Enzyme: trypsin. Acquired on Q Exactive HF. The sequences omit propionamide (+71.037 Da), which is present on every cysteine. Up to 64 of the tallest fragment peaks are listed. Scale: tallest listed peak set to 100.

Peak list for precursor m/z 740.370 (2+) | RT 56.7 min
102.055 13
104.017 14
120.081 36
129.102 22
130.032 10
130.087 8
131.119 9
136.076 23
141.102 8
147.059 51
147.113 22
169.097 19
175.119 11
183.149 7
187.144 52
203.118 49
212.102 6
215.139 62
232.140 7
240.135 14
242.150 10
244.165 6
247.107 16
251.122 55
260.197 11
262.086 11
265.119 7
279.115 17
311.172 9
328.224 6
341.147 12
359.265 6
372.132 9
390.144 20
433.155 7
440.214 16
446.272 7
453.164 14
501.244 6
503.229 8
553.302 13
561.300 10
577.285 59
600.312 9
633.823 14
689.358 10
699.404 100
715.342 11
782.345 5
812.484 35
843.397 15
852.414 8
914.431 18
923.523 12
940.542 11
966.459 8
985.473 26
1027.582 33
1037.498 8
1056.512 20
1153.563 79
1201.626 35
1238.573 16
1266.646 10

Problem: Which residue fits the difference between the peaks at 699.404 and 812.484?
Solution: Gap 113.080: leucine or isoleucine (L/I), residue mass 113.084.

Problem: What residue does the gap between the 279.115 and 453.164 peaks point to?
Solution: A difference of 174.049 is observed; it matches cysteine (C) with propionamide, residue mass 174.046.

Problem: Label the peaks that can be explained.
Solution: 102.06 (E immonium); 120.08 (F immonium); 129.10 (y1-H2O); 130.09 (y1-NH3); 147.11 (y1); 251.12 (a2); 260.20 (y2); 279.12 (b2); 341.15 (int(PNE)); 359.27 (y3); 372.13 (int(CSQ-H2O)); 390.14 (int(CSQ)); 440.21 (int(PNEV)); 453.16 (b3); 503.23 (int(CSQL)); 553.30 (int(PNEVL)); 699.40 (y6); 812.48 (y7); 923.52 (y8-NH3); 940.54 (y8); 1027.58 (y9); 1201.63 (y10)

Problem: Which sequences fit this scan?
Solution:
- FMCSQLPNEVLK, 0.99
Likely co-fragmented peptide: EM(ox)EENFSVEAANYQDTIGR (3+), giving 175.12 (y1); 232.14 (y2); 446.27 (y4); 561.30 (y5); 689.36 (y6); 966.46 (y8); 1037.50 (y9)